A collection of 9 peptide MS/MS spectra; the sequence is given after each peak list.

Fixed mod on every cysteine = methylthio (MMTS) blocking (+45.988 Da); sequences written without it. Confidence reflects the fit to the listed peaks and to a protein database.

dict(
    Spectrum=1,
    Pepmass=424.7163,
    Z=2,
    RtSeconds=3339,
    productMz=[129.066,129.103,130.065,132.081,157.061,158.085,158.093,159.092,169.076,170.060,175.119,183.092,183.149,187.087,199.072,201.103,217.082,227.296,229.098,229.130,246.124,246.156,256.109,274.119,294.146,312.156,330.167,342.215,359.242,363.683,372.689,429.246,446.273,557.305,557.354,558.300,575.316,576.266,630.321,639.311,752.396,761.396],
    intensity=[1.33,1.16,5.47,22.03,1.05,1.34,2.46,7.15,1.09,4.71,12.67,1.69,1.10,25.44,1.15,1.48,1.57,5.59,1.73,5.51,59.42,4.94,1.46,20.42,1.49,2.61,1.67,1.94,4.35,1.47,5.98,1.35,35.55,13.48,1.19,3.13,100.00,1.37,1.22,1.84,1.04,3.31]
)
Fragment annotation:
y1 +R	175.119
y2 +A	246.156
y3 +L	359.242
y4 +S	446.273
y5 +E	575.316
y6 +W	761.396
b2 +SW	274.119
y1-17	158.093
y2-17	229.130
y3-17	342.215
y4-17	429.246
y5-18	557.305
y6-17(2+)	372.689
b2-18	256.109
a2	246.124
int(ES-18)	199.072
int(ES)	217.082
int(ESL-18)	312.156
int(ESL)	330.167
Imm-W	159.092
Possible sequences:
  SWESLAR [99%]
PTMs: none
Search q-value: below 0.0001
Order taken from the database: none

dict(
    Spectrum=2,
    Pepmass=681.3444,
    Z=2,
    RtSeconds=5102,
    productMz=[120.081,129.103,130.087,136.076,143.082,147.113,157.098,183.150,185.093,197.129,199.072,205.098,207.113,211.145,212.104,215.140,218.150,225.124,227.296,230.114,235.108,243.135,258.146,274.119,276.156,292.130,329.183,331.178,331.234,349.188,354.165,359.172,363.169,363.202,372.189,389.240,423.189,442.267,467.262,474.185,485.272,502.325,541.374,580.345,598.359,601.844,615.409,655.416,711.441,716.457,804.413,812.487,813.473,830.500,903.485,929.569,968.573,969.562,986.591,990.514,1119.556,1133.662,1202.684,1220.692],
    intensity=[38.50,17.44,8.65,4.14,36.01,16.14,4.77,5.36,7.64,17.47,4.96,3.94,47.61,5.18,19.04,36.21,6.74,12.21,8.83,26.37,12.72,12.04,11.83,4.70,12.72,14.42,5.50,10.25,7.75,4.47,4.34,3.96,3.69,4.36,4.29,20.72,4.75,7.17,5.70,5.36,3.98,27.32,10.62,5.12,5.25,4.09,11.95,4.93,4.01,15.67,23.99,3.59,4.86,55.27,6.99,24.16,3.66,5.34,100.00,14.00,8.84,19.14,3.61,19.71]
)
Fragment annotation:
y1 +K	147.113
y2 +A	218.150
y3 +I	331.234
y5 +PI	541.374
y6 +N	655.416
y7 +C	804.413
y8 +V	903.485
y9 +S	990.514
y10 +E	1119.556
b2 +EL	243.135
y1-18	129.103
y1-17	130.087
b2-18	225.124
b3-18	354.165
a2	215.140
Possible sequences:
  ELESVCNPIIAK [99%]
PTMs: only the fixed ones
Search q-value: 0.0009
Order taken from the database: E1-L2, P8-I9

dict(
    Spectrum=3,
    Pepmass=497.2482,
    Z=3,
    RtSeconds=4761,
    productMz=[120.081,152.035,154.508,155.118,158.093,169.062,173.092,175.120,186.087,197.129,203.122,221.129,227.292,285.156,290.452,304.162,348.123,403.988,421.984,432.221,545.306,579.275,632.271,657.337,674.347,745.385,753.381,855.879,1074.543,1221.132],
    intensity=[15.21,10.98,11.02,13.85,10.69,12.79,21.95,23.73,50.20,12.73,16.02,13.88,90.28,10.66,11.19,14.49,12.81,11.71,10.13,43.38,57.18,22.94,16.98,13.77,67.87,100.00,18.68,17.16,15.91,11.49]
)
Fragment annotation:
y1 +R	175.120
y2 +E	304.162
y3 +Q	432.221
y4 +I	545.306
y5 +E	674.347
y6 +A	745.385
y9 +DTL	1074.543
b2 +GQ	186.087
b3 +V	285.156
b6 +MDT	632.271
b2-17	169.062
a2	158.093
int(MDT)	348.123
Possible sequences:
  GQVMDTLAEIQER [99%]
PTMs: none
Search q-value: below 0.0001
Order taken from the database: G1-Q2, D5-T6

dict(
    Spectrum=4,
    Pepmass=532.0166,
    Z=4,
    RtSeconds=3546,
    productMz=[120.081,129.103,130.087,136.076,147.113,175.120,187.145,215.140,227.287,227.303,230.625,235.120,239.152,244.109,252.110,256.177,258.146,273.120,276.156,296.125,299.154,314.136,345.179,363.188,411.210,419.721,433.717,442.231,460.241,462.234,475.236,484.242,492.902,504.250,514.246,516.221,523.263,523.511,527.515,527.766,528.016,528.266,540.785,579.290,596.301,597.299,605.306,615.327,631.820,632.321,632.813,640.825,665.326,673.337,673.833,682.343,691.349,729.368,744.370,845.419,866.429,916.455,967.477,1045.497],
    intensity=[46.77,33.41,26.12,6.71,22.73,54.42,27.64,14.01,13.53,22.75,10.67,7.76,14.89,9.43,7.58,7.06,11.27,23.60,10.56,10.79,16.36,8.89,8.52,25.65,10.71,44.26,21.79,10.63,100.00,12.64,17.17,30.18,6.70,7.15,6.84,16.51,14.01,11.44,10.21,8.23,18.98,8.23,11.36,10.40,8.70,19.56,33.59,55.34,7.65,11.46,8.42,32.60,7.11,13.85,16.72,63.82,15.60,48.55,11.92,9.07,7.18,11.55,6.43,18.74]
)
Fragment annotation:
y1 +K	147.113
y2 +E	276.156
y3 +S	363.188
y4 +P	460.241
y4(2+)	230.625
y5 +H	597.299
y5(2+)	299.154
y6 +F	744.370
y7 +T	845.419
y8 +A	916.455
y9 +E	1045.497
y13(3+)	504.250
b2 +VR	256.177
b5 +FPD	615.327
b6 +N	729.368
b7 +H	866.429
b7(2+)	433.717
b8 +T	967.477
b8(2+)	484.242
b9(2+) +L	540.785
b10(2+) +E	605.306
b11(2+) +A	640.825
b12(2+) +T	691.349
y1-18	129.103
y1-17	130.087
y2-18	258.146
y3-18	345.179
y4-18	442.231
y5-18	579.290
y9-18(2+)	514.246
b2-17	239.152
b2-17(2+)	120.081
b8-18(2+)	475.236
b10-18(2+)	596.301
b11-18(2+)	631.820
b12-18(2+)	682.343
precursor-18(4+)	527.515
precursor-17(4+)	527.766
int(TL-28)	187.145
int(TL)	215.140
int(HP)	235.120
int(NH)	252.110
int(PSE-18)	296.125
int(PSE)	314.136
precursor-17(4+) 13C	528.016
precursor-17(4+) 13C2	528.266
b11-18(2+) 13C	632.321
Possible sequences:
  VRFPDNHTLEATFHPSEK [99%]
PTMs: none
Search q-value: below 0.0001
Order taken from the database: V1-R2, F3-D5

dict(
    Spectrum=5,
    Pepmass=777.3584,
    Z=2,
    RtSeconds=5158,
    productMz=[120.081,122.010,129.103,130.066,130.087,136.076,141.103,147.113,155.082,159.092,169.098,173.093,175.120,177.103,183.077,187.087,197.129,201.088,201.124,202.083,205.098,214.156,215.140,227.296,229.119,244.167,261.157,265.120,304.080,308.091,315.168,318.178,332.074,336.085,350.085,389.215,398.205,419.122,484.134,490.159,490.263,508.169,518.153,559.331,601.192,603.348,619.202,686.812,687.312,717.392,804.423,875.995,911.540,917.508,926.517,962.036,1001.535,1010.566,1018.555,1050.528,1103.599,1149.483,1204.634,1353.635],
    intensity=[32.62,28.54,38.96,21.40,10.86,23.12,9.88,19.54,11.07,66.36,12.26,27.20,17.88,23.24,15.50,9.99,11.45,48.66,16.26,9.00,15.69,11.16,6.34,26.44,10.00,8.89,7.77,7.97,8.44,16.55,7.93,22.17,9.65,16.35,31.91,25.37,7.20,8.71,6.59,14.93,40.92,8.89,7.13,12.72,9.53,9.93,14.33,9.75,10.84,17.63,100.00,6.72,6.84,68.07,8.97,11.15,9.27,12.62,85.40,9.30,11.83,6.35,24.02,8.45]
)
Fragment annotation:
y1 +K	147.113
y2 +N	261.157
y3 +G	318.178
y4 +A	389.215
y5 +T	490.263
y6 +I	603.348
y7 +N	717.392
y8 +S	804.423
y9 +I	917.508
y10 +T	1018.555
y11 +W	1204.634
y12 +C	1353.635
b2 +EA	201.088
b3 +C	350.085
y1-18	129.103
y1-17	130.087
y10-17	1001.535
b2-18	183.077
b3-18	332.074
b4-18	518.153
b5-18	619.202
a2	173.093
int(TI-18)	197.129
int(IS)	201.124
int(SN)	202.083
int(TI)	215.140
int(CW-28)	308.091
int(ISN)	315.168
int(CW)	336.085
int(ACWT)	508.169
Imm-W	159.092
Possible sequences:
  EACWTISNITAGNK [99%]
PTMs: only the fixed ones
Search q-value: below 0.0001
Order taken from the database: E1-A2

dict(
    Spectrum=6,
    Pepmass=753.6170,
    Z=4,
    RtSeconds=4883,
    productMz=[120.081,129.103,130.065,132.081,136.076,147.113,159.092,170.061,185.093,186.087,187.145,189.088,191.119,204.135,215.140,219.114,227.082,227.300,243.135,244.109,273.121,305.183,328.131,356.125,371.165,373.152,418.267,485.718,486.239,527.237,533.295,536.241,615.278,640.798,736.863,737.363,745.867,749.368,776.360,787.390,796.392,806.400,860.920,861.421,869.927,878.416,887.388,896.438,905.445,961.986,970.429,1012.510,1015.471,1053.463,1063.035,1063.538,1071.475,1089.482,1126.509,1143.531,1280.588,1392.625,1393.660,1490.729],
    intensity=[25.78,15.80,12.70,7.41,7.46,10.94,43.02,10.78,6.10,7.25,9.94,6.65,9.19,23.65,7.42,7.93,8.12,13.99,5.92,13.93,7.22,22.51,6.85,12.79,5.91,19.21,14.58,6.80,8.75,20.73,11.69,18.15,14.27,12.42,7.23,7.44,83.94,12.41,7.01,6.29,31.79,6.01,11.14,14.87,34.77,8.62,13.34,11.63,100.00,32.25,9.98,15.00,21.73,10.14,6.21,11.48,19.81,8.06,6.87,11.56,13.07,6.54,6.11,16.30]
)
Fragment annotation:
y1 +K	147.113
y2 +G	204.135
y3 +T	305.183
y4 +L	418.267
y5 +D	533.295
y7 +TD	749.368
y8 +E	878.416
y9 +H	1015.471
y10 +Q	1143.531
y11 +H	1280.588
y11(2+)	640.798
y13 +PL	1490.729
y13(2+)	745.867
y14(2+) +T	796.392
y15(2+) +F	869.927
y16(2+) +A	905.445
y17(2+) +I	961.986
y18(2+) +T	1012.510
y19(2+) +T	1063.035
b2 +WG	244.109
b3 +E	373.152
b4 +L	486.239
b5 +E	615.278
b8 +SGQ	887.388
b10 +TT	1089.482
y1-18	129.103
y10-17	1126.509
y13-18(2+)	736.863
y14-18(2+)	787.390
y15-18(2+)	860.920
y15-17(2+)	861.421
y16-18(2+)	896.438
b9-18	970.429
b10-18	1071.475
int(GQ)	186.087
int(TI-28)	187.145
int(AF-28)	191.119
int(TI)	215.140
int(AF)	219.114
int(EL)	243.135
int(SGQ)	273.121
Imm-F	120.081
Imm-W	159.092
y13-18(2+) 13C	737.363
y19(2+) 13C	1063.538
Possible sequences:
  WGELESGQTTIAFTPLHQHETDDLTGK [99%]
PTMs: none
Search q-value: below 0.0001
Order taken from the database: W1-G2, S6-Q8, P15-L16, T21-D22

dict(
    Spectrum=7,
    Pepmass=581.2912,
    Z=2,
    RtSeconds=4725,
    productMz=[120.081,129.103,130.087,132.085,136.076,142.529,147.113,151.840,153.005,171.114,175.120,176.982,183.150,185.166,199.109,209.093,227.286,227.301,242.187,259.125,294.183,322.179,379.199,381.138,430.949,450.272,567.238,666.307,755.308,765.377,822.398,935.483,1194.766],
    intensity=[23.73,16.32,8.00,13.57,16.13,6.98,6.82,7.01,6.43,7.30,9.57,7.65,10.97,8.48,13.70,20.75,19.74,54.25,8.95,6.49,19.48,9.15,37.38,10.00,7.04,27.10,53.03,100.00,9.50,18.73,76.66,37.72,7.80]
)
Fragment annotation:
y1 +R	175.120
y3 +CG	381.138
y5 +SV	567.238
y6 +V	666.307
y7 +V	765.377
y8 +G	822.398
y9 +I	935.483
b2-18	209.093
b3-18	322.179
b4-18	379.199
a2	199.109
int(IG)	171.114
Possible sequences:
  EPIGVVSVCGR [99%]
PTMs: only the fixed ones
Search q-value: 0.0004
Order taken from the database: E1-P2, S7-V8, C9-G10

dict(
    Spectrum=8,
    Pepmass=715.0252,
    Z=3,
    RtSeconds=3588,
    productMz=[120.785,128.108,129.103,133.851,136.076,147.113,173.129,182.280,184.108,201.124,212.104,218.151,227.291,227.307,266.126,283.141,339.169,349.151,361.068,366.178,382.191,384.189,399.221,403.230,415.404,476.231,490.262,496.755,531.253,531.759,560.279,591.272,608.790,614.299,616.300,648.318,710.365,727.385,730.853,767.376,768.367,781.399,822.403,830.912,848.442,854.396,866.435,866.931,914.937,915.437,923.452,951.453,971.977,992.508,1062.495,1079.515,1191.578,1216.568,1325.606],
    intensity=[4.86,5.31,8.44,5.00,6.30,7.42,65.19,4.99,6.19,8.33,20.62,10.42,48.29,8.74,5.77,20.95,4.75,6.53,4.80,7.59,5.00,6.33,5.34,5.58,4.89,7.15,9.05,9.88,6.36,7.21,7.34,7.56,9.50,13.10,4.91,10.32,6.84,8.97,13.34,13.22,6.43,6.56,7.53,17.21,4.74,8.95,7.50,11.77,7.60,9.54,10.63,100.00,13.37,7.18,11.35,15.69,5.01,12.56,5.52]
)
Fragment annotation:
y1 +K	147.113
y2 +A	218.151
y4 +GQ	403.230
y5 +S	490.262
y8 +GGY	767.376
y8(2+)	384.189
y9 +S	854.396
y10 +P	951.453
y10(2+)	476.231
y11 +Q	1079.515
y12 +H	1216.568
y12(2+)	608.790
y14(2+) +MI	730.853
y16(2+) +TV	830.912
y17(2+) +A	866.435
y18(2+) +N	923.452
y19(2+) +P	971.977
y19(3+)	648.318
b2 +SL	201.124
y1-18	129.103
y11-17	1062.495
y11-18(2+)	531.253
y16-17(2+)	822.403
y18-17(2+)	914.937
a2	173.129
int(PN-28)	184.108
int(PN)	212.104
int(HQ)	266.126
int(PNA)	283.141
int(MIH)	382.191
int(PNATVM)	614.299
Imm-Y	136.076
y11-18(2+) 13C	531.759
y17(2+) 13C	866.931
y18-17(2+) 13C	915.437
Possible sequences:
  SLPNATVMIHQPSGGYSGQAK [99%]
PTMs: none
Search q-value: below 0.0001
Order taken from the database: S1-L2, T6-V7, M8-I9, G14-Y16, G18-Q19

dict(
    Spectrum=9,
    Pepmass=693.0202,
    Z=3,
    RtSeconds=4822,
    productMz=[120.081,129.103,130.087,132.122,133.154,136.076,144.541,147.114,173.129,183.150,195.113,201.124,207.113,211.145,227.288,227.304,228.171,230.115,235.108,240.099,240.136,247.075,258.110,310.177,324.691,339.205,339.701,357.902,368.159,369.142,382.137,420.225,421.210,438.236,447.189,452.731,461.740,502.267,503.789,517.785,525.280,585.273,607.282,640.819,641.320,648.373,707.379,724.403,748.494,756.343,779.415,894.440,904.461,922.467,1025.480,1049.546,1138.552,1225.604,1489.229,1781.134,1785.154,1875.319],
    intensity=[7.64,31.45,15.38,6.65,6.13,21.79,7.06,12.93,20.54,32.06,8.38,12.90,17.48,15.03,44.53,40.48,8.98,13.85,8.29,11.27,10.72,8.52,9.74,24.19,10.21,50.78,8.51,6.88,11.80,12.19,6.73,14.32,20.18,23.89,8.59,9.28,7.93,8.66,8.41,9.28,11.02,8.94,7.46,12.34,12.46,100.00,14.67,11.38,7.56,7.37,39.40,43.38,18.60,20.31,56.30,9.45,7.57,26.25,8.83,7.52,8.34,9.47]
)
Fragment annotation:
y1 +K	147.114
y2 +Y	310.177
y3 +Q	438.236
y5 +PI	648.373
y5(2+)	324.691
y6 +M	779.415
y7 +D	894.440
y8 +M	1025.480
y10 +SL	1225.604
b2 +QE	258.110
b6	724.403
y1-18	129.103
y1-17	130.087
y3-18	420.225
y3-17	421.210
b2-18	240.099
b3-18	368.159
b3-17	369.142
b6-17	707.379
b8-17	922.467
b8-17(2+)	461.740
b9-18(2+)	517.785
b11-18(2+)	640.819
b11-17(2+)	641.320
a2	230.115
int(SL-28)	173.129
int(PI-28)	183.150
int(SL)	201.124
int(PI)	211.145
int(MD)	247.075
int(PIQ)	339.205
int(SLMD)	447.189
int(PIQY)	502.267
Imm-Y	136.076
Possible sequences:
  QEQKPIQSLMDMPIQYK [99%]
PTMs: none
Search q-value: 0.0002
Order taken from the database: Q1-E2, Q3-I6, S8-L9, P13-I14

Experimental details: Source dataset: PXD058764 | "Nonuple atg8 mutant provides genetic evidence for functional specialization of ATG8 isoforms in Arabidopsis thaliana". Sample origin: Arabidopsis thaliana. Protein digestion was performed with trypsin. These are HCD spectra acquired on Orbitrap Exploris 480.